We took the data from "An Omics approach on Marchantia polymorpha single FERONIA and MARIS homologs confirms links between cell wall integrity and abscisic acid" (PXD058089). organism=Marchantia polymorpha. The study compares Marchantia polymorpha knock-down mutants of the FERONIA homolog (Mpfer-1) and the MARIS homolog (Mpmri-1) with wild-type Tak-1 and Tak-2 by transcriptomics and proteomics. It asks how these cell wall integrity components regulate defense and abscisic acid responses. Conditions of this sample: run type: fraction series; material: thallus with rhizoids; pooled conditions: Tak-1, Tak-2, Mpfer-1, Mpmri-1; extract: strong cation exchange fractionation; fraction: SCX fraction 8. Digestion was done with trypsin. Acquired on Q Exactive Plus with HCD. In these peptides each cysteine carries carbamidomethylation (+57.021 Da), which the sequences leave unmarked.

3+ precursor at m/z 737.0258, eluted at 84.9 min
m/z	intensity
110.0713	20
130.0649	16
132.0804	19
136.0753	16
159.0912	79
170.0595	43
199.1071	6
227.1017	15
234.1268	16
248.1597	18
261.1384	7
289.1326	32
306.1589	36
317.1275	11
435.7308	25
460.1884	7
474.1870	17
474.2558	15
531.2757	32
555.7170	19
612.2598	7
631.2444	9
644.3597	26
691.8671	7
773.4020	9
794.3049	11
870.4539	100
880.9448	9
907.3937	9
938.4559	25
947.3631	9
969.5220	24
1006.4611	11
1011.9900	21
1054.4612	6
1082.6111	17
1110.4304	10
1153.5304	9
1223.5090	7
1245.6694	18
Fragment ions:
248.1597  y2
474.2558  y4
531.2757  y5
644.3597  y6
773.4020  y7
870.4539  y8
435.7308  y8^2+
969.5220  y9
1082.6111  y10
1245.6694  y11
691.8671  y12^2+
880.9448  y15^2+
938.4559  y16^2+
1011.9900  y17^2+
947.3631  b7-NH3
474.1870  b7-NH3^2+
1110.4304  b8-NH3
555.7170  b8-NH3^2+
1223.5090  b9-NH3
612.2598  b9-NH3^2+
306.1589  a2
199.1071  internal-PE-CO
227.1017  internal-PE
110.0713  immonium H
136.0753  immonium Y
159.0912  immonium W
ID: WFDTNYHYIVPEIGPETK (99%)
Modifications: none
Precursor error: +1.3 ppm
Cleavages seen: 13 of 17
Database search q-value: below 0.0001
Measured neutral mass: 2208.056 Da
Order taken from the database: T4-Y6, P15-E16, T17-K18